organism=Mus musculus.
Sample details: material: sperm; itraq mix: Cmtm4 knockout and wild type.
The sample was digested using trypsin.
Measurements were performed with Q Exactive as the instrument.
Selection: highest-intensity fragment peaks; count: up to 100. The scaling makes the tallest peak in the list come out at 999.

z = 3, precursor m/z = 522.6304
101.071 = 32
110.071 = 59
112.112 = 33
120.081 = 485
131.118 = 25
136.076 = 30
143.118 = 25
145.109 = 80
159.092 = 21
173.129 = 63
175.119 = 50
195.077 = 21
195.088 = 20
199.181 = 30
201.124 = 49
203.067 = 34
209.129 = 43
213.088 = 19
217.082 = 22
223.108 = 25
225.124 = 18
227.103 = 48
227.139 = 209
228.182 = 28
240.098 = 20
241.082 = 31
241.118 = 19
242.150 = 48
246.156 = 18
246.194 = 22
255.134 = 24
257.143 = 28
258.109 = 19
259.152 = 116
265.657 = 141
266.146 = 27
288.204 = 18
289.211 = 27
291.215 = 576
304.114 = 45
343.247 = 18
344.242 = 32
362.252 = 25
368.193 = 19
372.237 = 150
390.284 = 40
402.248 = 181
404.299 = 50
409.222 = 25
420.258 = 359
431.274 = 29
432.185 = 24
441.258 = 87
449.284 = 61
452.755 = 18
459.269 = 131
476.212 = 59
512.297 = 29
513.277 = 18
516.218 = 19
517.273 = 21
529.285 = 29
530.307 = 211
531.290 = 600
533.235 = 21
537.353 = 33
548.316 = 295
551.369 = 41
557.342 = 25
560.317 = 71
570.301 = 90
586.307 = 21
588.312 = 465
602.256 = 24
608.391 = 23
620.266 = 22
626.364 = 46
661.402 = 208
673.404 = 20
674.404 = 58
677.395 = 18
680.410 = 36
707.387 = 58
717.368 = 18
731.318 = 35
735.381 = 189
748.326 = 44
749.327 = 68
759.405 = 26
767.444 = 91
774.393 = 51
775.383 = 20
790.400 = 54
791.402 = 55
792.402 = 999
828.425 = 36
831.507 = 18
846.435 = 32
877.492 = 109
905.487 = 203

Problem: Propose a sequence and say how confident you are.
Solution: [iTRAQ4plex]-NLSEFGLIQEK[iTRAQ4plex]
Confidence in the match: 99%

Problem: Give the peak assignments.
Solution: 101.071 [imm Q] | 120.081 [imm F] | 145.109 [intact tag] | 173.129 [LS-CO internal] | 201.124 [LS internal] | 217.082 [SE internal] | 240.098 [QE-H2O internal] | 242.150 [IQ internal] | 258.109 [QE internal] | 259.152 [b1] | 265.657 [y3-H2O++] | 266.146 [y3-NH3++] | 291.215 [y1] | 344.242 [a2] | 372.237 [b2] | 402.248 [y2-H2O] | 420.258 [y2] | 431.274 [a3] | 441.258 [b3-H2O] | 459.269 [b3] | 530.307 [y3-H2O] | 531.290 [y3-NH3] | 548.316 [y3] | 560.317 [a4] | 570.301 [b4-H2O] | 588.312 [b4] | 661.402 [y4] | 707.387 [a5] | 717.368 [b5-H2O] | 735.381 [b5] | 774.393 [b6-H2O] | 775.383 [b6-NH3] | 792.402 [b6] | 831.507 [y6] | 877.492 [a7] | 905.487 [b7]